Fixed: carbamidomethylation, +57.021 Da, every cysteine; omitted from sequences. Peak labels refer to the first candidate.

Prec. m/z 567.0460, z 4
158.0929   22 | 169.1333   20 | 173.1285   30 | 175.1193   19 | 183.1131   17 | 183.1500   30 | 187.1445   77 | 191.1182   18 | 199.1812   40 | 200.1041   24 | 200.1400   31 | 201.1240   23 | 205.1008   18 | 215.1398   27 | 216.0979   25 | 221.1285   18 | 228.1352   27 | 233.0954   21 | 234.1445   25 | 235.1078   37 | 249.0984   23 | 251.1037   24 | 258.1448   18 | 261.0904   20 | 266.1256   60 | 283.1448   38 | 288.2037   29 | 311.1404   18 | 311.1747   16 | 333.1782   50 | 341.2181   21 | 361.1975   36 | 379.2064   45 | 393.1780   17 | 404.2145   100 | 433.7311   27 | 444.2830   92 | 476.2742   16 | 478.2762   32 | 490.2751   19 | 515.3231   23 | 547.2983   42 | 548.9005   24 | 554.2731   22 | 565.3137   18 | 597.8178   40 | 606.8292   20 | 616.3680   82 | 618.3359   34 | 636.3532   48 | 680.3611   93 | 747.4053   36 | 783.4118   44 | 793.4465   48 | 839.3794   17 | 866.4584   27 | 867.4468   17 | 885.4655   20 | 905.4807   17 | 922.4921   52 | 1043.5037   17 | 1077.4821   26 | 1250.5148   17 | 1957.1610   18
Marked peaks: 333.1782 y3; 404.2145 y4; 680.3611 y6; 793.4465 y7; 922.4921 y8; 266.1256 b2; 379.2064 b3; 478.2762 b4; 565.3137 b5; 636.3532 b6; 783.4118 b7; 606.8292 b11(2+); 258.1448 y2-18; 249.0984 b2-17; 361.1975 b3-18; 547.2983 b5-18; 618.3359 b6-18; 866.4584 b8-18; 867.4468 b8-17; 433.7311 b8-18(2+); 490.2751 b9-18(2+); 597.8178 b11-18(2+); 187.1445 internal TL-28; 200.1400 internal LN-28; 205.1008 internal TM-28; 215.1398 internal TL; 216.0979 internal NT; 228.1352 internal LN; 233.0954 internal TM; 235.1078 internal YA; 261.0904 internal ME; 341.2181 internal QLV
Best candidate: HQLVSAFTLNTMELIYAGEK
Confidence: near certain, 99%
Modifications: none; Molecular formula: C102H161N25O31S; Calculated mass: 2264.1511 Da; Mass error: +1.7 ppm; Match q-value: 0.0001; Precursor neutral mass: 2264.155 Da; Stretches of unproven order: H1-Q2, T8-T11, I15-Y16, G18-K20

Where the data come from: The runs appear to be proteomic (1 µg total) injections of what may be sand samples, possibly extracted with acetic acid. They fall into two groups (e1 and e2) with three runs each. Proteins were subjected to digestion with trypsin. The fragments were produced by HCD.